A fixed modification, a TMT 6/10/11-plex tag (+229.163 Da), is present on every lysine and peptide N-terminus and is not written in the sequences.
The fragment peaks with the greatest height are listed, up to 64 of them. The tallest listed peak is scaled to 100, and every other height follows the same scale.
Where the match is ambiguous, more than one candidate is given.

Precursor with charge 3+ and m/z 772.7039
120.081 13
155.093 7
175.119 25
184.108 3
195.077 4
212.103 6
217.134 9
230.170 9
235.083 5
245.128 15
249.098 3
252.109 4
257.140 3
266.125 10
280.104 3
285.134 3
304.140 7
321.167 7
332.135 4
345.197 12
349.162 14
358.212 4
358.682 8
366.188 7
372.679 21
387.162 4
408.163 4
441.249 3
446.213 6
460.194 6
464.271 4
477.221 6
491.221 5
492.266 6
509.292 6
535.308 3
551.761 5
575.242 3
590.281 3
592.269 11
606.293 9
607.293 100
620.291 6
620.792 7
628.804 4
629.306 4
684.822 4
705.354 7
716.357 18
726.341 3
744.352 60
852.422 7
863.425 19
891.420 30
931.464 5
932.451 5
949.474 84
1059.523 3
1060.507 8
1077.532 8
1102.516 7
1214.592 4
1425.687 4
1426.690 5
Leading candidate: DFDHFPNHQPFITSNDR
Est. probability: 99%
Calculated monoisotopic mass: 2315.0922 Da
Precursor error: -1.0 ppm
Cleavages seen: 13 of 16
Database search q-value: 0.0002
From protein: Cytochrome P450 9b2 (Cyp9b2, Q9V4I1)
Position in protein: 97-113
Measured neutral mass: 2315.090 Da
Identified fragments: 607.29 (b3), 949.47 (y8), 744.35 (b4), 891.42 (b5), 175.12 (y1), 372.68 (b4²⁺), 863.43 (a5), 716.36 (a4), 245.13 (internal FP), 349.16 (internal PNH), 120.08 (F immonium), 345.20 (b1), 592.27 (y5), 266.13 (internal HQ), 217.13 (internal FP-CO), 230.17 (cleaved tag), 1077.53 (y9), 1060.51 (y9-NH3), 852.42 (y7), 705.35 (y6), 1102.52 (b7), 620.79 (b8²⁺ isotope), 477.22 (internal PNHQ), 620.29 (b8²⁺), 212.10 (internal PN), 446.21 (b5²⁺), 492.27 (b2), 1426.69 (y12 isotope), 932.45 (y8-NH3), 491.22 (y4), 931.46 (y8-H2O), 551.76 (b7²⁺), 358.21 (internal PFI), 1425.69 (y12), 387.16 (y3-NH3), 464.27 (a2), 252.11 (internal NH), 1214.59 (y10), 285.13 (internal HF), 184.11 (internal PN-CO), 726.34 (b4-H2O), 575.24 (y5-NH3), 257.14 (internal HF-CO), 1059.52 (y9-H2O)

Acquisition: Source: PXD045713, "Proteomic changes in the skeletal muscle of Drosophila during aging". The sample material stems from Drosophila melanogaster. Recorded for this sample: run type: fraction series; strain: w1118; material: thorax (skeletal muscle), male; mixed conditions: age 1 week and 8 weeks; fraction: 14. Enzyme: trypsin. Spectra were acquired by HCD fragmentation; the instrument was Orbitrap Fusion.